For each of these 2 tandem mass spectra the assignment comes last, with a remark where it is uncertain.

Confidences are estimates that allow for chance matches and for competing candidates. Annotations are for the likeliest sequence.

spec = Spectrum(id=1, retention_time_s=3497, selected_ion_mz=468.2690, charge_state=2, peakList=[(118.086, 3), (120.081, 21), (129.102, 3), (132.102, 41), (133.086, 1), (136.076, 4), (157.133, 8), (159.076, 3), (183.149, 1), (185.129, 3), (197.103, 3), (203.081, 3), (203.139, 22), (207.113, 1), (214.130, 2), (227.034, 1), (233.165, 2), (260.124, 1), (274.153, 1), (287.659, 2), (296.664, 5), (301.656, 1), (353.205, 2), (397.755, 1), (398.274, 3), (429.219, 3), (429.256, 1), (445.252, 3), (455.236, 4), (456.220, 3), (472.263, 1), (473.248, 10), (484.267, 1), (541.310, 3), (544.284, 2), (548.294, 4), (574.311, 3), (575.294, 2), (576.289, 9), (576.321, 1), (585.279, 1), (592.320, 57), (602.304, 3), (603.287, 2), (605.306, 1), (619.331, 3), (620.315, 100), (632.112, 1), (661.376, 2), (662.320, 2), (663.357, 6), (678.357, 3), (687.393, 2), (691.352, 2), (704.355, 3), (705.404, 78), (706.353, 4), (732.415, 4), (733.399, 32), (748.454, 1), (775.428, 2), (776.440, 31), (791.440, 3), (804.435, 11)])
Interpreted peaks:
y1: 132.102
y2: 203.139
b2: 214.130
b5: 473.248
b6: 620.315
b7: 733.399
b8: 804.435
y2-H2O: 185.129
b2-NH3: 197.103
b5-H2O: 455.236
b5-NH3: 456.220
b6-H2O: 602.304
b6-NH3: 603.287
b6-H2O++: 301.656
a5: 445.252
a6: 592.320
a7: 705.404
a8: 776.440
int(TG): 159.076
int(TGT): 260.124
F immonium: 120.081
Likeliest peptide: GRTGTFIAL
Probability: 0.75
Next best: GRTGTFIAI (confidence 0.25)
I/L variants: identical fragment masses.
Observed mass: 934.523 Da

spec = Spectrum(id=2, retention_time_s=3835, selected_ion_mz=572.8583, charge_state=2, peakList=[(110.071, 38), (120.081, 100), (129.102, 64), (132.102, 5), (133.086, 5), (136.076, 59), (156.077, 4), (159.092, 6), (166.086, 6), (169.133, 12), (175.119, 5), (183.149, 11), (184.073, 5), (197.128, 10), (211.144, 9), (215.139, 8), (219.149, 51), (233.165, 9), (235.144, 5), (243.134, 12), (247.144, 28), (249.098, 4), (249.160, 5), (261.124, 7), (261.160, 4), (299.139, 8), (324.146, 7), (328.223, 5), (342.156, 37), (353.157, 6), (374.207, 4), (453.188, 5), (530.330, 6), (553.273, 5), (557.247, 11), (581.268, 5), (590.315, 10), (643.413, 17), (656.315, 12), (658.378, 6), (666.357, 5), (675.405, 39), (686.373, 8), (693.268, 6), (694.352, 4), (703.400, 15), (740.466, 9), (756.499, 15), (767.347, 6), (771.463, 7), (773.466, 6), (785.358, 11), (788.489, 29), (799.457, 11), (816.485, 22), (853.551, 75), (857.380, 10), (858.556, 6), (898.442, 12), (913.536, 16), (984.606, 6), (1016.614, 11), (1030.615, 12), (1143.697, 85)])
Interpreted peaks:
y1: 132.102
y4: 530.330
y5: 643.413
y6: 756.499
y7: 853.551
y8: 1016.614
y2-H2O: 243.134
Y immonium: 136.076
Likeliest peptide: KYPLLLREL
Probability: 0.50
Next best: KYPLLLREI (confidence 0.50)
I/L variants: identical fragment masses.
Observed mass: 1143.702 Da
Another precursor seems to contribute: VFLEVSQHW [z=2] - b2 247.144, y2 342.156, y4 557.247, y5 656.315, y6 785.358, y7 898.442

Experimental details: Biological source: Homo sapiens. Proteogenomic study of the MHC class I immunopeptidome of primary non-small cell lung cancer tumors, using sample-specific RNA-seq databases to identify MHC I-associated peptides and classify them as mutated or unmutated tumor antigens. All runs are tumor samples from individual patients, some injected twice, with no treatment or control groups. Recorded for this sample: material: lung tumor tissue; clinical group: non-small cell lung carcinoma; extract: MHC class I immunoprecipitation (W6/32), eluted peptides. Proteolytic digestion was not part of the sample preparation. Acquisition instrument: orbitrap.